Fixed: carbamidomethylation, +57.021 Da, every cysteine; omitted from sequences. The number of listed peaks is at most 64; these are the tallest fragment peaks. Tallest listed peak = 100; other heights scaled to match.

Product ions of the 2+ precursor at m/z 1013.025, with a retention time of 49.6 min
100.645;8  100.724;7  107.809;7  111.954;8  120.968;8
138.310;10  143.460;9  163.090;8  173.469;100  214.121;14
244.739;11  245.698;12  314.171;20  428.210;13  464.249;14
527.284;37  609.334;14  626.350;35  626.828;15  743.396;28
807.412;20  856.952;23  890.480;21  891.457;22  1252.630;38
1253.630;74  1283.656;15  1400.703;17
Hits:
* VDVVNVFPHQFPEDIAAK 0.90
Mods: none
Formula: C94H141N23O27
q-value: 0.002
Species: Schizosaccharomyces japonicus
Observed mass: 2024.035 Da
Peaks accounted for:
- 314.171: b3
- 527.284: b5
- 626.350: b6
- 626.828: y11++
- 743.396: y7
- 1252.630: y11

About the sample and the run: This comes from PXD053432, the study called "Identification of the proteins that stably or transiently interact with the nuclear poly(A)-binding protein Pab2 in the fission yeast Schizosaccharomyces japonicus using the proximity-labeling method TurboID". organism=Schizosaccharomyces japonicus. Cells lysed in RIPA buffer; biotinylated proteins captured on streptavidin beads, trypsin-digested, desalted on SOLAµ plates; label-free nanoLC-MS/MS (Easy-nLC 1200, 60-min C18 gradient) on Orbitrap Fusion; MaxQuant search. Recorded for this sample: material: vegetative cells; genotype: Pab2-TurboID fusion; treatment: bait: Pab2-TurboID proximity labeling; extract: streptavidin enrichment of biotinylated proteins. Digestion of the proteins employed trypsin. Which instrument and fragmentation? Orbitrap Fusion and HCD.